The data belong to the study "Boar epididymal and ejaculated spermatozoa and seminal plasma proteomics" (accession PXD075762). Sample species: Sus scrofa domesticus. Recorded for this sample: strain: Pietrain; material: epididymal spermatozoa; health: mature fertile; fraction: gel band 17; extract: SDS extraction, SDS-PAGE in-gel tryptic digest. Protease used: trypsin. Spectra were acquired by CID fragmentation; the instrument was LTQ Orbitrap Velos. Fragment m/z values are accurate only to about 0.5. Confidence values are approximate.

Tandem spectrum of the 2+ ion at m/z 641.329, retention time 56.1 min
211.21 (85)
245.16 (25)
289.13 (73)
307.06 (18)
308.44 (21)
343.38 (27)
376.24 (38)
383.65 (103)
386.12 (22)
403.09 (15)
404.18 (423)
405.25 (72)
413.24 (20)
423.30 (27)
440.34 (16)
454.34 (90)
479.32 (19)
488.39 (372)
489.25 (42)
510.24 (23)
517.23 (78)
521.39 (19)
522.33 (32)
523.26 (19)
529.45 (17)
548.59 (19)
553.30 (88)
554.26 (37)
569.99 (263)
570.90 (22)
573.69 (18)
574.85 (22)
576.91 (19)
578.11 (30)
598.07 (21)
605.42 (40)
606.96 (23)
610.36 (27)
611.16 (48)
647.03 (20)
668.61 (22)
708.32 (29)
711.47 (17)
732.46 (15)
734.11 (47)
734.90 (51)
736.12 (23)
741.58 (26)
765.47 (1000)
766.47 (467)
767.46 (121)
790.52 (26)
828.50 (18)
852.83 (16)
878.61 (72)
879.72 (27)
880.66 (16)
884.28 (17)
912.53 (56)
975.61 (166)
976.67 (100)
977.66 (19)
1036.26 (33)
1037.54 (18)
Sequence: (fo)-DYPLPDVAHVK
Probability: 85%
Could also be: -
Elemental formula: C59H88N14O18
Monoisotopic mass: 1280.6401 Da
Matched intensity: 73%
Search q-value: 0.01
Precursor neutral mass: 1280.643 Da
Order not fixed by the main ion series: P5-D6, A8-K11
Fragment annotation: [(289.13, "b2-H2O"), (376.24, "a3"), (383.65, "y7(2+)"), (386.12, "b3-H2O"), (404.18, "b3"), (405.25, "b3 iso1"), (454.34, "y4"), (488.39, "y9(2+)"), (517.23, "b4"), (553.30, "y5"), (554.26, "y5 iso1"), (569.99, "y10(2+)"), (765.47, "y7"), (766.47, "y7 iso1"), (878.61, "y8"), (879.72, "y8 iso1"), (975.61, "y9"), (976.67, "y9 iso1")]